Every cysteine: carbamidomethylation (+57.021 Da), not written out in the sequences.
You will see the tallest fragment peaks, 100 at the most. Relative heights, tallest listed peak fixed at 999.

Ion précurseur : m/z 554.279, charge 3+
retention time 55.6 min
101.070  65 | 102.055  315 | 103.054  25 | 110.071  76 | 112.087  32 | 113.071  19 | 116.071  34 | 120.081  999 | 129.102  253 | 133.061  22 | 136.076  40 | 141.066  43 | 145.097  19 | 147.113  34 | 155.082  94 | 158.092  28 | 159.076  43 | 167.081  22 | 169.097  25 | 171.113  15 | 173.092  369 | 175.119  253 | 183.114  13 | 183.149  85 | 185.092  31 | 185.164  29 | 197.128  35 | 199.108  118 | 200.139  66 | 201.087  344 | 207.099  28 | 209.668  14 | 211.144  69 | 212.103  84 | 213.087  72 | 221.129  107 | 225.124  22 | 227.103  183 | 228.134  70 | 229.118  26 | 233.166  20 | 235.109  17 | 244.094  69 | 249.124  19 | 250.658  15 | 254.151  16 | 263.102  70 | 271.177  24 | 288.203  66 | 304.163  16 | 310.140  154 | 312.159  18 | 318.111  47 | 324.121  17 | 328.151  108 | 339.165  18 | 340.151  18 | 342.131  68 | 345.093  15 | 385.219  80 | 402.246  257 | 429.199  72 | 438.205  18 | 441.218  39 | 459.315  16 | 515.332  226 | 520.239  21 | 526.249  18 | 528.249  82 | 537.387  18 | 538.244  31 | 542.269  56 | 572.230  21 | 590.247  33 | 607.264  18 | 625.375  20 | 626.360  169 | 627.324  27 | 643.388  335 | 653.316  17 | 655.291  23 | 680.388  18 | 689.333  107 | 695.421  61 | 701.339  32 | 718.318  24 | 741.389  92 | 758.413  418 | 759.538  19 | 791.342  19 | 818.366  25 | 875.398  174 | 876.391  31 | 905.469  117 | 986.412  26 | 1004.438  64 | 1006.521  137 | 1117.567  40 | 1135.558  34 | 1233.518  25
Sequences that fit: {"AEIDPETFDQLNIR": "confident"}
Chemical formula: C72H113N19O26
Intensity explained: 71%
Observed mass: 1659.815 Da
Order not fixed by the main ion series: A1-E2, I3-D4
Ion assignments:
ion	m/z
y1	175.12
y2	288.20
y3	402.25
y4	515.33
y5	643.39
y6	758.41
y7	905.47
y8	1006.52
y9	1135.56
b2	201.09
b4	429.20
b5	526.25
b6	655.29
y1-NH3	158.09
y2-NH3	271.18
y3-NH3	385.22
y5-NH3	626.36
y6-NH3	741.39
y9-H2O	1117.57
a2	173.09
int DP-CO	185.09
int PE-CO	199.11
int LN-CO	200.14
int DP	213.09
int TF-CO	221.13
int PE	227.10
int LN	228.13
int ID	229.12
int FD-CO	235.11
int DQ	244.09
int TF	249.12
int FD	263.10
int PET-H2O	310.14
int DPE-H2O	324.12
int PET	328.15
int DPE	342.13
int PETFD	590.25
imm(Q)	101.07
imm(E)	102.06
imm(R-NH3)	112.09
imm(F)	120.08

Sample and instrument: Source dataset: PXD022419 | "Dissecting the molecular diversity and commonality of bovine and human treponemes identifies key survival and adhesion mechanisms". The sample: organism: Treponema pedis; material: cell pellet. The protein sample was treated with trypsin for digestion. MS used: Q Exactive.